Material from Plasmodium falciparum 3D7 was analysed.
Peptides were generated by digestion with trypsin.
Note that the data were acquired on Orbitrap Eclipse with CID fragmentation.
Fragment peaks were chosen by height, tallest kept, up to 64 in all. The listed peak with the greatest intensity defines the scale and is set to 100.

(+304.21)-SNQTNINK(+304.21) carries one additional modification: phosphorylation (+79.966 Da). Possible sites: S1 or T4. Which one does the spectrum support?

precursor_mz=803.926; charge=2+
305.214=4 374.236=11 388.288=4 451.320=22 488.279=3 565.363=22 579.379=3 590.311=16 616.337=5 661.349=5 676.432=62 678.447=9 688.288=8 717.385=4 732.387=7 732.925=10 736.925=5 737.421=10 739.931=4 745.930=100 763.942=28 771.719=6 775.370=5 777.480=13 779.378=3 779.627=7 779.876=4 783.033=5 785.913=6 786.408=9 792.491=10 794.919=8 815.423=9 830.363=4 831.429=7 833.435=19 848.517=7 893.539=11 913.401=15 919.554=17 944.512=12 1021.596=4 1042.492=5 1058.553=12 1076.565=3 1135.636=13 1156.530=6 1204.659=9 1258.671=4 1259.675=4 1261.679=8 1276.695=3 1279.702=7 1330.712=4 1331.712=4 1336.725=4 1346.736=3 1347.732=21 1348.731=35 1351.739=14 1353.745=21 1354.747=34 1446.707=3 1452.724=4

Fits S1, not T4: y5 at 893.539, y6 at 1021.596 and y7 at 1135.636. The modification is placed on S1, which gives (+304.21)-S(+79.97)NQTNINK(+304.21).

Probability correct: 0.99
What each peak is: [(451.320, "y1"), (565.363, "y2"), (678.447, "y3"), (792.491, "y4"), (893.539, "y5"), (1021.596, "y6"), (1135.636, "y7"), (1042.492, "b6"), (1156.530, "b7"), (488.279, "b2-H3PO4"), (616.337, "b3-H3PO4"), (717.385, "b4-H3PO4"), (831.429, "b5-H3PO4"), (944.512, "b6-H3PO4"), (1058.553, "b7-H3PO4"), (794.919, "prec-H2O^2"), (305.214, "tag ion")]